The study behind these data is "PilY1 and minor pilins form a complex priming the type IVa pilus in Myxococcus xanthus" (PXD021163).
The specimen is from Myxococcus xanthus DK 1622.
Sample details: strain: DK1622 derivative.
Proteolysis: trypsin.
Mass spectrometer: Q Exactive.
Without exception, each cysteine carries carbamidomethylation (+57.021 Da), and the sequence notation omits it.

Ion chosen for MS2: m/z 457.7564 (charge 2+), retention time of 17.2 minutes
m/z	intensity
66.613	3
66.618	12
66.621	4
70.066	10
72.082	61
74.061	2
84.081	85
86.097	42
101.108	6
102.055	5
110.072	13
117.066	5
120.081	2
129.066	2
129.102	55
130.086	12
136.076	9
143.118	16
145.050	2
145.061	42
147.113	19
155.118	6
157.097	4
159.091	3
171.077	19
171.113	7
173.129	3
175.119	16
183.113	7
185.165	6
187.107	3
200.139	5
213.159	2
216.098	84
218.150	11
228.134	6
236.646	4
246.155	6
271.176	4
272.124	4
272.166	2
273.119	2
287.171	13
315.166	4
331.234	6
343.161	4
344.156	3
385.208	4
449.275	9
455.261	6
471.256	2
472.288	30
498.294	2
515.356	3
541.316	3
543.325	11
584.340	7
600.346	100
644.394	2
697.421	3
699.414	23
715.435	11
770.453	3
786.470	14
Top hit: SGAVGAPTVR 99%
Modifications: none; Monoisotopic mass: 913.4981 Da; Precursor error: +0.1 ppm; Share of listed intensity explained: 57%; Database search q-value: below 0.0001; Precursor neutral mass: 913.498 Da; Residues whose order the peaks leave open: S1-G2, P7-V9
Fragment ions:
66.613	3	?
66.618	12	?
66.621	4	?
70.066	10	immonium P
72.082	61	immonium V
74.061	2	immonium T
84.081	85	?
86.097	42	?
101.108	6	?
102.055	5	?
110.072	13	?
117.066	5	a2
120.081	2	?
129.066	2	internal GA
129.102	55	internal VG-CO
130.086	12	?
136.076	9	?
143.118	16	internal AV-CO
145.050	2	?
145.061	42	b2
147.113	19	?
155.118	6	?
157.097	4	internal VG
159.091	3	?
171.077	19	?
171.113	7	internal AV
173.129	3	?
175.119	16	y1
183.113	7	?
185.165	6	?
187.107	3	?
200.139	5	?
213.159	2	?
216.098	84	b3
218.150	11	?
228.134	6	internal GAV
236.646	4	?
246.155	6	?
271.176	4	?
272.124	4	?
272.166	2	y5++
273.119	2	?
287.171	13	a4
315.166	4	b4
331.234	6	?
343.161	4	?
344.156	3	?
385.208	4	?
449.275	9	?
455.261	6	y4-NH3
471.256	2	?
472.288	30	y4
498.294	2	?
515.356	3	?
541.316	3	?
543.325	11	y5
584.340	7	?
600.346	100	y6
644.394	2	?
697.421	3	?
699.414	23	y7
715.435	11	?
770.453	3	y8
786.470	14	?
Probable co-eluting peptide: KAAEALLAK (2+, m/z 457.79): 147.113 -> y1, 200.139 -> b2, 218.150 -> y2, 271.176 -> b3, 331.234 -> y3, 471.256 -> b5, 515.356 -> y5, 584.340 -> b6, 644.394 -> y6, 697.421 -> b7, 715.435 -> y7, 786.470 -> y8